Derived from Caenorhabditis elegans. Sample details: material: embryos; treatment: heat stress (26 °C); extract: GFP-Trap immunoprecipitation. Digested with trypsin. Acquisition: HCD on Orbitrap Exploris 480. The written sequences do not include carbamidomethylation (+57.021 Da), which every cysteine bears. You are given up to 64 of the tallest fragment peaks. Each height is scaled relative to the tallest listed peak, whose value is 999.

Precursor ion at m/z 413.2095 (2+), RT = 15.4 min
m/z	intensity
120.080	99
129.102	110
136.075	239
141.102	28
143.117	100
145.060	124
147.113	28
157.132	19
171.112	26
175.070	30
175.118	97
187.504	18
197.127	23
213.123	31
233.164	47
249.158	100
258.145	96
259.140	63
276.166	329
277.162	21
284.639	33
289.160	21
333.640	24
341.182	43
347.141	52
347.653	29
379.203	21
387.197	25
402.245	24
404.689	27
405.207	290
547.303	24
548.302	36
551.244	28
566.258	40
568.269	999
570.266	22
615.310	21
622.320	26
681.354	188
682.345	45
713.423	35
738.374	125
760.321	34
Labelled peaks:
m/z 136.075: immonium Y
m/z 143.117: internal GL-CO
m/z 145.060: b2
m/z 171.112: internal GL
m/z 175.118: y1
m/z 258.145: b3
m/z 259.140: y2-NH3
m/z 276.166: y2
m/z 284.639: y4++
m/z 341.182: y5++
m/z 387.197: y3-H2O
m/z 404.689: precursor-NH3++
m/z 405.207: y3
m/z 551.244: y4-NH3
m/z 568.269: y4
m/z 681.354: y5
m/z 738.374: y6
Putative peptide: SGLYETR
Certainty: secure
Modified residues: none
Elemental formula: C35H56N10O13
Precursor error: +2.0 ppm
Explained intensity: 74%
Protein match: AP-2 complex subunit mu (dpy-23, P35603)
Species: Caenorhabditis elegans